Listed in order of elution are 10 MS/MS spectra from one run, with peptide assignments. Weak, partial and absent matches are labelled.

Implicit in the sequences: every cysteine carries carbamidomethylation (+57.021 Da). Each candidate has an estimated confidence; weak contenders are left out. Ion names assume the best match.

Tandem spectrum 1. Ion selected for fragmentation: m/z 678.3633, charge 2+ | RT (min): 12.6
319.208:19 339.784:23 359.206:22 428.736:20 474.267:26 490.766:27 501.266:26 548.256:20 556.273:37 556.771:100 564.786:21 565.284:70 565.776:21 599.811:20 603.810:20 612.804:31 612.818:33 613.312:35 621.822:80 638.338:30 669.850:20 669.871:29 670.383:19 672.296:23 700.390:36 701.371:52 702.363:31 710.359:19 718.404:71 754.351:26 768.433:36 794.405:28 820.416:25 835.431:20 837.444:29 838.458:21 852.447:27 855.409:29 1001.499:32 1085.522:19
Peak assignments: no ion series assigned
Proposed sequence: no confident match

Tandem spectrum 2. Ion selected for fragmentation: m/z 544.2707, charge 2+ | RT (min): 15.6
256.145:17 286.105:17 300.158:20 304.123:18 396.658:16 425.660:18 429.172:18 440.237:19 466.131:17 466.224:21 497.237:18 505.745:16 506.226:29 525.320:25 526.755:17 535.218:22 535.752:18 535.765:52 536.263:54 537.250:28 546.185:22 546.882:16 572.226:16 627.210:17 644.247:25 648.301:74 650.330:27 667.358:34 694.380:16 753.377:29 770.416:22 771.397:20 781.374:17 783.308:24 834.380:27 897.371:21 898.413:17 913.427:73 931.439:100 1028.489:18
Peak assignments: [(535.22, "y(4)"), (648.30, "y(5) +L"), (834.38, "y(6) +W"), (931.44, "y(7) +P"), (466.22, "y(7) 2+"), (440.24, "b(3) +RPW"), (667.36, "b(5) +LN"), (913.43, "b(7) +MD"), (650.33, "b(5)-NH3"), (781.37, "b(6)-NH3"), (535.77, "p-NH3 2+"), (536.26, "p-NH3 2+ isotope")]
Proposed sequence: RPWLNMDR - 98%
Explained intensity: 48% | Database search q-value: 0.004 | Residues the ladder does not order: M6-D7

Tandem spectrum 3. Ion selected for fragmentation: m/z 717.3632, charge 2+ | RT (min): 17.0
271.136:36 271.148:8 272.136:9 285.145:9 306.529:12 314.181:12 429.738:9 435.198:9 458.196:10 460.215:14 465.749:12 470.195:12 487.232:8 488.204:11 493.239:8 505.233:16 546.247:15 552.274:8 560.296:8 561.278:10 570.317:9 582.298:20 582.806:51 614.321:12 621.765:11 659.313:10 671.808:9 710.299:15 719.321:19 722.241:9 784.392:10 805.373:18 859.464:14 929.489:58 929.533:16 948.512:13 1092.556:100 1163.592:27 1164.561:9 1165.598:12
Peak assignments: [(429.74, "y(9) 2+"), (929.49, "y(10) +A"), (1092.56, "y(11) +Y"), (1163.59, "y(12) +A"), (582.30, "y(12) 2+"), (271.14, "b(3) +GNV"), (505.23, "b(5) +AY"), (570.32, "y(6)-NH3"), (488.20, "b(5)-NH3"), (659.31, "b(7)-H2O")]
Proposed sequence: GNVAYATST[Dehydrated]GGIVNK - 15% / GNVAYAT[Dehydrated]STGGIVNK - 15% / GNVAYATS[Dehydrated]TGGIVNK - 10%
Localization is not certain.

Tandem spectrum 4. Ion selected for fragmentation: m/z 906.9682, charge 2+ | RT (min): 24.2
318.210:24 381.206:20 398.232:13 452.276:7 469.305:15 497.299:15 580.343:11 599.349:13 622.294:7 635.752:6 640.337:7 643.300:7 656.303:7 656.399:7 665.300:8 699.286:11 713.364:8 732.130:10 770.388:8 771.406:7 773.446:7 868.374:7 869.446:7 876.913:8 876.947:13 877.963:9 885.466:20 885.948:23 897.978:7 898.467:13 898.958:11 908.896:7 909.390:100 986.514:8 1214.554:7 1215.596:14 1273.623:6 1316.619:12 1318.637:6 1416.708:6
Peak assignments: [(318.21, "y(2) +K[Carbamyl]K"), (656.40, "y(6)"), (885.47, "y(8) +ND"), (986.51, "y(9) +T"), (1215.60, "y(12) +GDG"), (1316.62, "y(13) +T"), (398.23, "b(4)"), (497.30, "b(5) +V"), (770.39, "b(8) +TGD"), (1214.55, "b(13)"), (381.21, "b(4)-NH3"), (580.34, "b(6)-H2O"), (469.31, "a(5)"), (898.47, "p-NH3 2+")]
Proposed sequence: QVVAVTGDGTNDGPALK[Carbamyl]K - 35%

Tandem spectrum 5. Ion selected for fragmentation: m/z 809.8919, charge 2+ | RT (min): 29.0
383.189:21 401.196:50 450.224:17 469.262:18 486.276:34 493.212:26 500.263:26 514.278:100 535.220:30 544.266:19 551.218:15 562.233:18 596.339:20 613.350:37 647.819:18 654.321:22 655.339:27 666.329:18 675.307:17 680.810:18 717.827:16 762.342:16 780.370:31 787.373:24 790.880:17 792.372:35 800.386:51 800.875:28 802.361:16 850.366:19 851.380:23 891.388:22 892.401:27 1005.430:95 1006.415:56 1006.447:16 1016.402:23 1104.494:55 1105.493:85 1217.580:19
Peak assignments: [(493.21, "y(4)"), (780.37, "y(7) +TVS"), (1006.42, "y(9) +N[Ammonia-loss]E"), (1105.49, "y(10) +V"), (717.83, "y(13) 2+ +SEL"), (401.20, "b(4)"), (514.28, "b(5) +L"), (613.35, "b(6) +V"), (562.23, "y(5)-H2O"), (762.34, "y(7)-H2O"), (891.39, "y(8)-H2O"), (383.19, "b(4)-H2O"), (800.88, "p-H2O 2+")]
Proposed sequence: IASELVN[Ammonia-loss]ETVSACSR - 40%

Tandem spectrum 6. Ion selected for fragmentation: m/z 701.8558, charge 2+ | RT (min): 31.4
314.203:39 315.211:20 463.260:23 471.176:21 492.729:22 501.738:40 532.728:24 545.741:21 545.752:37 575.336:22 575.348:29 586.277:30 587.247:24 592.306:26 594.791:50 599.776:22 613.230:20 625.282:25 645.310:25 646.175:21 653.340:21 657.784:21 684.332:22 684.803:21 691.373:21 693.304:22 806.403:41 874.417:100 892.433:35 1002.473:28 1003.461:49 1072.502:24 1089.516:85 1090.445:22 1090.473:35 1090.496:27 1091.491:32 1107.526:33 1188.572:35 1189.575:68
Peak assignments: [(575.35, "y(5)"), (874.42, "y(8) +SN[Ammonia-loss]D"), (1002.47, "y(9) +Q"), (501.74, "y(9) 2+"), (1089.52, "y(10) +S"), (1188.57, "y(11) +V"), (594.79, "y(11) 2+"), (314.20, "b(3) +TLV"), (492.73, "y(9)-H2O 2+"), (586.28, "y(11)-NH3 2+")]
Proposed sequence: TLVSQSN[Ammonia-loss]DLSSLR - 40%

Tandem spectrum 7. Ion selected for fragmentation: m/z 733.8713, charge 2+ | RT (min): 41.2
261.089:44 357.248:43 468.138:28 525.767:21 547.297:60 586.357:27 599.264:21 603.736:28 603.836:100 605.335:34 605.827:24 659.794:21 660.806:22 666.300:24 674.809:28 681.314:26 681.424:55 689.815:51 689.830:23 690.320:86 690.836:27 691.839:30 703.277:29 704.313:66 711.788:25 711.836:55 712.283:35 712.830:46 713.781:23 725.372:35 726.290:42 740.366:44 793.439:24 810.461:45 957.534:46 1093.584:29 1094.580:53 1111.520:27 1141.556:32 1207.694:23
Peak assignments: [(357.25, "y(3) +PIK"), (681.42, "y(6) +PLN"), (810.46, "y(7) +E"), (1093.58, "y(10) +AT[Dehydrated]E"), (547.30, "y(10) 2+"), (603.84, "y(11) 2+ +I"), (261.09, "b(2) +ME"), (793.44, "y(7)-NH3"), (725.37, "p-NH3 2+")]
Proposed sequence: MEIAT[Dehydrated]EEPLNPIK - 25% / MEIATE[Dehydrated]EPLNPIK - 15%
Localization is not certain.

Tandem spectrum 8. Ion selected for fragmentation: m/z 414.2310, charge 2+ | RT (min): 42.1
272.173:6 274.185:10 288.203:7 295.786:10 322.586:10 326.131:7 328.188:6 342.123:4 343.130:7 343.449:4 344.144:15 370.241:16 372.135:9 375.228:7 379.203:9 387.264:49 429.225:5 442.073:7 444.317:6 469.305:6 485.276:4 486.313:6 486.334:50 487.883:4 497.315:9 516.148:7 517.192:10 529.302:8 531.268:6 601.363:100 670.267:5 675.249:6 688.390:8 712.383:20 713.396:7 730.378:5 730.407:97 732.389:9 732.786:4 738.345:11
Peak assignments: [(274.19, "y(2) +VR"), (387.26, "y(3) +L"), (486.33, "y(4) +V"), (601.36, "y(5) +D"), (730.41, "y(6) +E"), (342.12, "b(3) +PED"), (370.24, "y(3)-NH3"), (469.31, "y(4)-NH3"), (712.38, "y(6)-H2O"), (713.40, "y(6)-NH3"), (326.13, "int. EDV-H2O"), (344.14, "int. EDV")]
Proposed sequence: PEDVLVR - 99%
Explained intensity: 66% | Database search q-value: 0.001 | Residues the ladder does not order: V6-R7

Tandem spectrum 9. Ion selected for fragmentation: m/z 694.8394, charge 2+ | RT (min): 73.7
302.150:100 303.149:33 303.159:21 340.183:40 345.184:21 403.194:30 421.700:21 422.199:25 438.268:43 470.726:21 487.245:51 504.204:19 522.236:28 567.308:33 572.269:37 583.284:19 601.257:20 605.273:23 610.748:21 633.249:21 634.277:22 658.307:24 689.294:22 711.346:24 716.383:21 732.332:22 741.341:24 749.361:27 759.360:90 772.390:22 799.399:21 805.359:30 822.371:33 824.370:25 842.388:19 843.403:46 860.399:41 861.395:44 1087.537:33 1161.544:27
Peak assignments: [(302.15, "y(2) +PW"), (403.19, "y(3) +T"), (822.37, "y(7)"), (1161.54, "y(10) +PLE"), (438.27, "b(5)"), (567.31, "b(6) +E"), (1087.54, "b(11)"), (601.26, "y(5)-NH3"), (340.18, "int. PLE")]
Proposed sequence: GGIPLEFGSQTPW - 80%

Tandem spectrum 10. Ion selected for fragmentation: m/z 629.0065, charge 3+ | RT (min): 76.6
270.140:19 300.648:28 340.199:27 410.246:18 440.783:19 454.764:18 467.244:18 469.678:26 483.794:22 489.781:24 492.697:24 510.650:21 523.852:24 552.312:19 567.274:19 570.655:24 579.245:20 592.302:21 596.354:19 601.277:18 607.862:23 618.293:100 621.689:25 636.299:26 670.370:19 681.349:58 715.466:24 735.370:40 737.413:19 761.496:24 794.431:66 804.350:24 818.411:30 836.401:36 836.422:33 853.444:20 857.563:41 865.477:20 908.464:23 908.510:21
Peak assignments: [(567.27, "y(5)"), (636.30, "y(6) +S[Dehydrated]"), (735.37, "y(7) +V"), (836.42, "y(8) +T"), (410.25, "b(5)"), (552.31, "b(7) +AA"), (681.35, "b(8) +E"), (794.43, "b(9) +L"), (618.29, "y(6)-H2O"), (818.41, "y(8)-H2O"), (270.14, "int. TVS[Dehydrated]")]
Proposed sequence: LAGPAAAELLAATVS[Dehydrated]TGFSR - 30% / LAGPAAAELLAATVST[Dehydrated]GFSR - 5%
Localization is not certain.

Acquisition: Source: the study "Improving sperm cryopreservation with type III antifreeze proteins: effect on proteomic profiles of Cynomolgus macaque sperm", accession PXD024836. Sample details: organism: Macaca fascicularis; material: sperm. Enzyme used for proteolysis: trypsin. The instrument was timsTOF Pro.